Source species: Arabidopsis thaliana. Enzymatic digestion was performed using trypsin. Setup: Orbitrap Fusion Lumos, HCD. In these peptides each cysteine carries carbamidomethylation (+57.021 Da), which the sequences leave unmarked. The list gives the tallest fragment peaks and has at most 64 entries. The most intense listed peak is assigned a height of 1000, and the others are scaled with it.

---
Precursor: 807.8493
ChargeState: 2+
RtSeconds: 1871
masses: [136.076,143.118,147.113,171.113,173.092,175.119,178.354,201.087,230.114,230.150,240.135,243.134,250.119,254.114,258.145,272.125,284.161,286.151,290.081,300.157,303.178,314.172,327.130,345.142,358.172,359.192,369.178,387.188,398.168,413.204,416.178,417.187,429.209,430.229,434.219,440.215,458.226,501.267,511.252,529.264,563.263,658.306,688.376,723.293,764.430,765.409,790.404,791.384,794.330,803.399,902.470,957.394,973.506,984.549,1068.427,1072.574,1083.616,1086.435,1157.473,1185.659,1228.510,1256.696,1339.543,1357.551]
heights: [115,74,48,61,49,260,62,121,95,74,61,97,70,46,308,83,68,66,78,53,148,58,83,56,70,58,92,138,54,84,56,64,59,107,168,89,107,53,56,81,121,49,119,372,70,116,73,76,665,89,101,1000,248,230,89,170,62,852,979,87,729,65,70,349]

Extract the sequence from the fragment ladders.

Precursor (2+) at m/z 807.8493: neutral mass 1613.684 Da.

The y ladder begins at 19.018 (water plus a proton) and is read from the C-terminus:
y1 175.119: +156.101 = R
y2 303.178: +128.059 = Q
y3 434.219: +131.041 = M
y4 563.263: +129.044 = E
y5 723.293: +160.030 = C(+57.02)
y6 794.330: +71.037 = A
y7 957.394: +163.064 = Y
y8 1086.435: +129.041 = E
y9 1157.473: +71.038 = A
y10 1228.510: +71.037 = A
y11 1357.551: +129.041 = E
The last y ion falls 257.14 short of MH+, which corresponds to a mass that would fit E + K, or R + T

b ladder (N-terminus first), start = proton (1.007):
b(n) 258.145: +257.138 = a mass that would fit E + K, or R + T
b(n) 387.188: +129.043 = E
b(n) 458.226: +71.038 = A
b(n) 529.264: +71.038 = A
b(n) 658.306: +129.042 = E

These singly charged ions give only part of the sequence: [257.138 Da]EAAEYACEMQR.

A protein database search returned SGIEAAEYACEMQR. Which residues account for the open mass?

- SGI: calculated 257.138, observed 257.138
Its calculated mass is 1613.681 Da, and the precursor gives 1613.684.

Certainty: high, 99%
Matched peaks: [(136.08, "imm Y"), (143.12, "internal GI-CO"), (171.11, "internal GI"), (173.09, "internal EA-CO"), (175.12, "y1+"), (201.09, "internal EA"), (230.15, "a3+"), (240.14, "b3-H2O+"), (243.13, "internal IE"), (254.11, "internal EAA-H2O"), (258.15, "b3+"), (272.13, "internal EAA"), (286.15, "y2-NH3+"), (290.08, "internal CE"), (300.16, "internal GIE"), (303.18, "y2+"), (314.17, "internal IEA"), (359.19, "a4+"), (369.18, "b4-H2O+"), (387.19, "b4+"), (430.23, "a5+"), (434.22, "y3+"), (440.22, "b5-H2O+"), (458.23, "b5+"), (501.27, "a6+"), (511.25, "b6-H2O+"), (529.26, "b6+"), (563.26, "y4+"), (658.31, "b7+"), (723.29, "y5+"), (794.33, "y6+"), (957.39, "y7+"), (1068.43, "y8-H2O+"), (1086.44, "y8+"), (1157.47, "y9+"), (1228.51, "y10+"), (1339.54, "y11-H2O+"), (1357.55, "y11+")]